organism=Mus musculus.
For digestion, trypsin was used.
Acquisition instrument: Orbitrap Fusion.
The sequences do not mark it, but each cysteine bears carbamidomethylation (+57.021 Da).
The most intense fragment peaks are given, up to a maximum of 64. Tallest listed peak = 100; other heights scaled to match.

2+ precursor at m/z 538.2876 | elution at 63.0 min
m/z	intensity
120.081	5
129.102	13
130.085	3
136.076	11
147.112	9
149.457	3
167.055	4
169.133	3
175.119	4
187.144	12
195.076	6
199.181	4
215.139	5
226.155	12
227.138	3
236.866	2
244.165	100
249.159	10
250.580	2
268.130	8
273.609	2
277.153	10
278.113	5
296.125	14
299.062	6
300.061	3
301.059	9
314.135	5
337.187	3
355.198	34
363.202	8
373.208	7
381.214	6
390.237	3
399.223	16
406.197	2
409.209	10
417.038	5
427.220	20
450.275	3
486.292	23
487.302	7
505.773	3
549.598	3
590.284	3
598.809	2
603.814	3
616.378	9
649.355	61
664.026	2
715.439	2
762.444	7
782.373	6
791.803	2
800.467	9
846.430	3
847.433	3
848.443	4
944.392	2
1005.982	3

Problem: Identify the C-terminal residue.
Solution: Lysine [K].

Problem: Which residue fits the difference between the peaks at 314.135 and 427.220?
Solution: A difference of 113.085 is observed; it matches leucine or isoleucine (L/I), residue mass 113.084.

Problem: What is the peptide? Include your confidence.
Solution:
#1 [Gln->pyro-Glu]-QTTLYLEPK - firm

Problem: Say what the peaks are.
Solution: {"y1-H2O": 129.102, "y1-NH3": 130.085, "immonium Y": 136.076, "y1": 147.112, "int(TL-CO)": 187.144, "b2-H2O": 195.076, "int(TL)": 215.139, "y2-H2O": 226.155, "y2-NH3": 227.138, "y2": 244.165, "int(LY-CO)": 249.159, "int(LY)": 277.153, "b3-H2O": 296.125, "b3": 314.135, "y3-H2O": 355.198, "y3": 373.208, "int(LYL)": 390.237, "a4": 399.223, "int(YLE)": 406.197, "b4-H2O": 409.209, "b4": 427.220, "y4": 486.292, "b5": 590.284, "y5": 649.355, "y6": 762.444}

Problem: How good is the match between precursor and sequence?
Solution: The m/z should be 538.2871 in theory, so the error is +0.9 ppm.

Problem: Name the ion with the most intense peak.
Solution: m/z 244.165 represents y2, namely the last 2 residues (PK), charge 1+.